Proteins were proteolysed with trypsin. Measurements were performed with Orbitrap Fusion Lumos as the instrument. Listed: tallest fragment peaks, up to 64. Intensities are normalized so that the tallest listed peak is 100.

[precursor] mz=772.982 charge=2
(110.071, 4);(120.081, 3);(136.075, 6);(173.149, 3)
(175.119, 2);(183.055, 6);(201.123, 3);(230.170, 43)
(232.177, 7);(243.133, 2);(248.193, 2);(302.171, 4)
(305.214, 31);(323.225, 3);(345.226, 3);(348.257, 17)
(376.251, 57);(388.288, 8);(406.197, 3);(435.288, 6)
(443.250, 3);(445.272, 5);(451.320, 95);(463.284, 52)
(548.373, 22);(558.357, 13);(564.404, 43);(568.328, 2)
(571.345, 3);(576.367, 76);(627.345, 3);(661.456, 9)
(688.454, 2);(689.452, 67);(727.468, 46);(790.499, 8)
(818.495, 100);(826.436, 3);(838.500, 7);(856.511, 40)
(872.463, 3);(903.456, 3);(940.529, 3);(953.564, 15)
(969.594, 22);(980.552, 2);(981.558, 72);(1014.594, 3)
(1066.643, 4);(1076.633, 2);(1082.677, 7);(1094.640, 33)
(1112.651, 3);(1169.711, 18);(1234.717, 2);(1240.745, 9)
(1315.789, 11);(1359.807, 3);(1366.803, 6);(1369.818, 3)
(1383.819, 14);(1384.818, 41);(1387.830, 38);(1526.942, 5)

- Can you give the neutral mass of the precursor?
  1543.949 Da [(m/z − 1.00728) × 2].

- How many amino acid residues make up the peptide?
  8 residues long.

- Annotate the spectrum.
  y1 +K[TMTpro] 451.32; y2 +I 564.40; y3 +Y 727.47; y4 +E 856.51; y5 +I 969.59; y6 +L 1082.68; y7 +S 1169.71; b1 +[TMTpro]-A 376.25; b2 +S 463.28; b3 +L 576.37; b4 +I 689.45; b5 +E 818.50; b6 +Y 981.56; b7 +I 1094.64; y4-H2O 838.50; b2-H2O 445.27; b3-H2O 558.36; b7-H2O 1076.63; a1 348.26; a2 435.29; a3 548.37; a4 661.46; a5 790.50; a6 953.56; a7 1066.64; int. SL 201.12; int. IE 243.13; int. IEY 406.20; int. SLIE 443.25; imm. Y 136.08; intact tag 305.21

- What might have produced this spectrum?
  [TMTpro]-ASLIEYIK[TMTpro] (99%)